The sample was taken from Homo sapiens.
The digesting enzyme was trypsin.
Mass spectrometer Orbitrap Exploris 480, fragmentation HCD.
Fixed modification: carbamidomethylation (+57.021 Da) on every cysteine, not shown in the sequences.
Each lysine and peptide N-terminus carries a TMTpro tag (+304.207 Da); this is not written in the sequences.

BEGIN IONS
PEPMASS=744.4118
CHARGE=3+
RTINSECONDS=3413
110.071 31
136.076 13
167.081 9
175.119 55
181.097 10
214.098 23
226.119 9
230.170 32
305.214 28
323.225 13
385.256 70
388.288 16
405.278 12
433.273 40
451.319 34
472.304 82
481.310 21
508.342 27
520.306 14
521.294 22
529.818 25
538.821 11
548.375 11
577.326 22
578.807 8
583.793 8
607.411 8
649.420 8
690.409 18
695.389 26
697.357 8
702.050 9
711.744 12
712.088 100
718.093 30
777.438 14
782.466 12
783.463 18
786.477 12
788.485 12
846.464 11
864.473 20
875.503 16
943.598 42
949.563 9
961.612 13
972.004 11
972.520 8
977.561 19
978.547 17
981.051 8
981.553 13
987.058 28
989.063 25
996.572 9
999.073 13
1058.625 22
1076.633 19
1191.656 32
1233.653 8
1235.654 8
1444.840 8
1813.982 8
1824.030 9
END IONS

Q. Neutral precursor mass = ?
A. Using (m/z − 1.00728) × 3, the mass is 2230.214 Da.

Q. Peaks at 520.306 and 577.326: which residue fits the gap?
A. The residue matching the gap of 57.020 is glycine (G), residue mass 57.021.

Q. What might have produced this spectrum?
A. QSGLSSLVNGKS(ph)PIR
Assignment confidence: 0.90

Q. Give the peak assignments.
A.
y6-H3PO4++ 472.304
y3 385.256
y1 175.119
y6-H3PO4 943.598
b1 433.273
cleaved tag 305.214
y6++ 521.294
b3 577.326
b8-H2O 1058.625
b6 864.473
b7 977.561
b8 1076.633
b4 690.409
b2 520.306
b5 777.438
a1 405.278
b6-H2O 846.464
a7 949.563
internal KS(ph)P 697.357
b13++ 972.520

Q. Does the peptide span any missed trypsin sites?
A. The number of missed sites is 1: after K11.

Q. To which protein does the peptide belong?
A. E3 ubiquitin-protein ligase TRIM33 (TRIM33, Q9UPN9), residues 851 to 865.

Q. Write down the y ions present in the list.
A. y1, y3 and y6.